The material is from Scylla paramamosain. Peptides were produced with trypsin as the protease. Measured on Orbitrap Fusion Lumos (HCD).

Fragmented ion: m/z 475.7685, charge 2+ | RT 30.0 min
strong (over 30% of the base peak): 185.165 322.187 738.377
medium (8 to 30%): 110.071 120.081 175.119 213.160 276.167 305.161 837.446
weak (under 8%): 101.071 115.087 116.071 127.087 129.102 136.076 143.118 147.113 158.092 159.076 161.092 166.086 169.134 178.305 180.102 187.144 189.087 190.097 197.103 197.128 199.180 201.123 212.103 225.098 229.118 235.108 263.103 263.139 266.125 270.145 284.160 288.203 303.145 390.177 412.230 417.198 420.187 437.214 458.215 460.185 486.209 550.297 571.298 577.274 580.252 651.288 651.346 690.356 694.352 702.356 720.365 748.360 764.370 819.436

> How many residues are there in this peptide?
Residue count: 8.

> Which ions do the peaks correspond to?
120.081 -> F immonium, 158.092 -> y1-NH3, 161.092 -> ST-CO internal, 175.119 -> y1, 185.165 -> a2, 189.087 -> ST internal, 201.123 -> ID-CO internal, 213.160 -> b2, 229.118 -> ID internal, 235.108 -> DF-CO internal, 263.103 -> DF internal, 305.161 -> y2-NH3, 322.187 -> y2, 417.198 -> STID internal, 420.187 -> y3-NH3, 437.214 -> y3, 550.297 -> y4, 651.346 -> y5, 720.365 -> y6-H2O, 738.377 -> y6, 819.436 -> y7-H2O, 837.446 -> y7

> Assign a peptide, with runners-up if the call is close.
LVSTIDFR (prob. 99%)

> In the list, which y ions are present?
y1, y2, y3, y4, y5, y6 and y7.